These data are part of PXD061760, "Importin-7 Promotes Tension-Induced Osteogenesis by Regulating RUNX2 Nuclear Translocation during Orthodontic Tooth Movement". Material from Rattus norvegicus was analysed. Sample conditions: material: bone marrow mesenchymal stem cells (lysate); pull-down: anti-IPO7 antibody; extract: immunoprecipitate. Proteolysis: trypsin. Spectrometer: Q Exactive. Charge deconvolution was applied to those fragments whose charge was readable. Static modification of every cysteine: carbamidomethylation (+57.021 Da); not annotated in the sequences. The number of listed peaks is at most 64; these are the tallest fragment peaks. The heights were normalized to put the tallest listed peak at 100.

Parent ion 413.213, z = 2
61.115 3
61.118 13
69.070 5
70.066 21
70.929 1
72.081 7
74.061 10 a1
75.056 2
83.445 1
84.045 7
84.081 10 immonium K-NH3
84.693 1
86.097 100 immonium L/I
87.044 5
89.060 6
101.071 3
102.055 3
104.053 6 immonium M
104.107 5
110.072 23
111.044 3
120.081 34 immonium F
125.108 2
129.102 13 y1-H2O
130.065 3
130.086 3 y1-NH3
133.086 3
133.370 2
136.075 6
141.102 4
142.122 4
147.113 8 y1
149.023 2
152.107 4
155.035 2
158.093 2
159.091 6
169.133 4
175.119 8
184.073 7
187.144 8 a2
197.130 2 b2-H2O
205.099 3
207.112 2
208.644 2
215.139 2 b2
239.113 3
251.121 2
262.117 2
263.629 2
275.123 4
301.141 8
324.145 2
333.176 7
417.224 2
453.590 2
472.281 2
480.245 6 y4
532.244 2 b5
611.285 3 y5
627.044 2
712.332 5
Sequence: TLMDAFK
Est. probability: 0.90
Chemical formula: C37H60N8O11S
Calculated mass: 824.4102 Da
Cleavages seen: 4 of 6
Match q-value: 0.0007
Protein: Abhydrolase domain containing 12B (Abhd12b, A0A8I6A330)
Neutral mass: 824.411 Da
Order taken from the database: T1-L2, D4-A5